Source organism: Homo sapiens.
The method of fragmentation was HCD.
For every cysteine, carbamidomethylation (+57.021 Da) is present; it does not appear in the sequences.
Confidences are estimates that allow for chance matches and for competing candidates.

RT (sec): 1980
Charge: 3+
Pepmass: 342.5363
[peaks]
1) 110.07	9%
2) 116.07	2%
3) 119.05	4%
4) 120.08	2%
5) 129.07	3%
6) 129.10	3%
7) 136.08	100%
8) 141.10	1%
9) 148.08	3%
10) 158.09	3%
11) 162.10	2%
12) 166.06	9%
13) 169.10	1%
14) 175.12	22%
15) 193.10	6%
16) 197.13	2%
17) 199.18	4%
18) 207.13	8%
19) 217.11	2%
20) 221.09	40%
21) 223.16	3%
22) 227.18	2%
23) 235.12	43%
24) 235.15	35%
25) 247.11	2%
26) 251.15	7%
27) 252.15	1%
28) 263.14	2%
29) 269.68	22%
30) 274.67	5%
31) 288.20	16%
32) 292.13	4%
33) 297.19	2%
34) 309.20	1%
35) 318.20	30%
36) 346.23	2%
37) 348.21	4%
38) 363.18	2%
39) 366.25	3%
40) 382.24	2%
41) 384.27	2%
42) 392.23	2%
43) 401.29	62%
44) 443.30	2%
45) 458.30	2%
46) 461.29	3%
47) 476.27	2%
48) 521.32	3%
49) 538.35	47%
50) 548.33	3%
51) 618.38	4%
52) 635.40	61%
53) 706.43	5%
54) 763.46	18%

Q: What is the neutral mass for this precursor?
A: 1024.587 Da, i.e. (m/z − 1.00728) × 3.

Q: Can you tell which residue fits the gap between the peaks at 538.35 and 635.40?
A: The gap equals 97.05 and corresponds to proline (P), which has a residue mass of 97.05.

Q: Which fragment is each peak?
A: y1 +R (175.12) | y2 +L (288.20) | y3 +L (401.29) | y4 +H (538.35) | y4^2+ (269.68) | y5 +P (635.40) | y5^2+ (318.20) | y6 +A (706.43) | y7 +G (763.46) | y7^2+ (382.24) | b2 +VY (263.14) | y1-NH3 (158.09) | y3-NH3 (384.27) | y4-NH3 (521.32) | y5-NH3 (618.38) | a2 (235.15) | internal GA (129.07) | internal AP-CO (141.10) | internal AP (169.10) | internal YG-CO (193.10) | internal LL-CO (199.18) | internal PH-CO (207.13) | internal YG (221.09) | internal HL-CO (223.16) | internal LL (227.18) | internal PH (235.12) | internal HL (251.15) | internal YGA (292.13) | internal PHL (348.21) | internal GAPH (363.18) | internal PHLL (461.29) | immonium H (110.07) | immonium Y (136.08)

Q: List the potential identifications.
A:
1) VYGAPHLLR (99%)

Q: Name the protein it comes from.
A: Mortality factor 4-like protein 1 (MORF4L1, Q9UBU8), residues 296 to 304 (shared; other genes: 1).

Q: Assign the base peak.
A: For m/z 136.08, the assignment is immonium Y: the immonium ion of tyrosine.

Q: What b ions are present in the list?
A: b2.

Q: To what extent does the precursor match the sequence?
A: The calculated m/z equals 342.5345; accordingly, the error equals +5.1 ppm.